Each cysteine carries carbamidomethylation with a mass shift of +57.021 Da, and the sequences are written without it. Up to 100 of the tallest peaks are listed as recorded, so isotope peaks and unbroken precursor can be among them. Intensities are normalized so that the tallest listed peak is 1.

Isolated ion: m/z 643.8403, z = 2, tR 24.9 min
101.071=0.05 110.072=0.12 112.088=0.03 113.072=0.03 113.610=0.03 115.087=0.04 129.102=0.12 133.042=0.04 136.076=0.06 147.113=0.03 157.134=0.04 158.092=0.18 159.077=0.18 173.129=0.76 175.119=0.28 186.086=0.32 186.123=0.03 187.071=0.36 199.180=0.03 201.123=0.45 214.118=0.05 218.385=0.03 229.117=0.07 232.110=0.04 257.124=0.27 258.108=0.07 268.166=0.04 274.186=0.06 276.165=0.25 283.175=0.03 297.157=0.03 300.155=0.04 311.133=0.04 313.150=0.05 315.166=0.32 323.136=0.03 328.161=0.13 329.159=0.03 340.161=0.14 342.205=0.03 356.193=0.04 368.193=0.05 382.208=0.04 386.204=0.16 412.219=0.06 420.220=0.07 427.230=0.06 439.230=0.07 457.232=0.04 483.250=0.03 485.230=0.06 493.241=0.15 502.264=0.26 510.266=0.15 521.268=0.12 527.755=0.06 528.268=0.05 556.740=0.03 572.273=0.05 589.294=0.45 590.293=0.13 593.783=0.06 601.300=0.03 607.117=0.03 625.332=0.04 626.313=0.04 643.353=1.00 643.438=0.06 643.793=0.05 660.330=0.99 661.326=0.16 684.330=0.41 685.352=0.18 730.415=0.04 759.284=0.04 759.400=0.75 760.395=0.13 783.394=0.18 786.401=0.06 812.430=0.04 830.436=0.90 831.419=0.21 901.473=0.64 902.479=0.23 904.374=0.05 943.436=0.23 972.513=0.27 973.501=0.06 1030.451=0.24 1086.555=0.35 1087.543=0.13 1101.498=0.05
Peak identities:
112.088	imm R-NH3
158.092	y1-NH3
159.077	int AS
173.129	a2
175.119	y1
186.086	int NA
186.123	int VN-CO
201.123	b2
214.118	int VN
257.124	int NAA
276.165	y2
297.157	b3-H2O
315.166	b3
328.161	int NAAA
356.193	int VNAA
368.193	b4-H2O
386.204	b4
439.230	b5-H2O
485.230	y4-NH3
502.264	y4
510.266	b6-H2O
589.294	y5
590.293	y5 isotope
660.330	y6
759.400	y7
812.430	y8-H2O
830.436	y8
901.473	y9
902.479	y9 isotope
972.513	y10
1086.555	y11
Top hit: TVNAAAVASPETR - 99%
Elemental formula: C53H91N17O20; Monoisotopic mass: 1285.6626 Da; Precursor mass error: +2.7 ppm; Matched intensity: 60%; Bonds covered: 10 of 12; Taxon: Toxoplasma gondii
Another precursor seems to contribute: DAASCVYTGTSR (2+, m/z 644.29): b2 187.071, b3 258.108, y4 420.220, y5 521.268, y6 684.330, y7 783.394, y10 1101.498

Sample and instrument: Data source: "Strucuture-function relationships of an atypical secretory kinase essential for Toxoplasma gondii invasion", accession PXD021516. This one is from Toxoplasma gondii GT1. RON4 immunoprecipitate run into SDS-PAGE gel, in-gel trypsin digestion, nanoLC (Easy nLC 1000, C18) on Q Exactive Plus Orbitrap. The protein sample was treated with trypsin for digestion. Acquisition instrument: Q Exactive Plus.